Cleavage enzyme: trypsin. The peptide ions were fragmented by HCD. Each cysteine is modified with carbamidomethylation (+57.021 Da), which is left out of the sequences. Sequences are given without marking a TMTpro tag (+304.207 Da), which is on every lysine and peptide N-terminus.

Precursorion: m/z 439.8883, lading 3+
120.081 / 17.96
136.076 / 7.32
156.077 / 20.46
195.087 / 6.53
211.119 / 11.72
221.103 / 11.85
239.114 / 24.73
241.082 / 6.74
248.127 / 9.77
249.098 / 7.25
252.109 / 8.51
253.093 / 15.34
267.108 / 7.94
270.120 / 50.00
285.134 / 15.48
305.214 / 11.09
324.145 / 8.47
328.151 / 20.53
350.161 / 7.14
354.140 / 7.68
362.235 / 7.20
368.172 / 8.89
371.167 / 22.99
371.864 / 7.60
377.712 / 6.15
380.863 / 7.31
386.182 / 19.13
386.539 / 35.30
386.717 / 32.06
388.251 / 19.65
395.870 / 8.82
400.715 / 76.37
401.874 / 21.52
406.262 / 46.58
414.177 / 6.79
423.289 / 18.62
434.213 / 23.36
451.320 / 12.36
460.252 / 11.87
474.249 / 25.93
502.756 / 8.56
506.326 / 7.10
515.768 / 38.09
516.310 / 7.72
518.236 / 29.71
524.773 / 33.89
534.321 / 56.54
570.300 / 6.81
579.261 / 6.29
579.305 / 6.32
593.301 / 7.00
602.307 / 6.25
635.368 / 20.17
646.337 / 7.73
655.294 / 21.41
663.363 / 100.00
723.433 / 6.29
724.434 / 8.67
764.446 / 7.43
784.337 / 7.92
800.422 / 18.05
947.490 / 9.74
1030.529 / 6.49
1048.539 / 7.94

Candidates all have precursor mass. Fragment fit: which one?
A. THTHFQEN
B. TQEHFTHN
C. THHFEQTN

Choice B, TQEHFTHN. The b and y ions that match come to 2 for A, 16 for B and 2 for C.

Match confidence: confident
Identified fragments: {"120.081": "Imm-F", "211.119": "internal-TH-CO", "221.103": "internal-TH-H2O", "239.114": "internal-TH", "249.098": "internal-EH-H2O", "252.109": "y2-H2O", "253.093": "y2-NH3", "267.108": "internal-EH", "270.120": "y2", "285.134": "internal-HF", "305.214": "cleaved tag", "328.151": "y5++", "354.140": "y3-NH3", "368.172": "internal-HFT-H2O", "371.167": "y3", "386.182": "internal-HFT", "400.715": "b4++", "406.262": "b1", "414.177": "internal-EHF", "434.213": "precursor-NH3+++", "474.249": "b5++", "506.326": "a2", "515.768": "b6-H2O++", "516.310": "b2-H2O", "518.236": "y4", "524.773": "b6++", "534.321": "b2", "593.301": "b7++", "635.368": "a3", "646.337": "b3-NH3", "655.294": "y5", "663.363": "b3", "784.337": "y6", "800.422": "b4", "947.490": "b5", "1030.529": "b6-H2O", "1048.539": "b6"}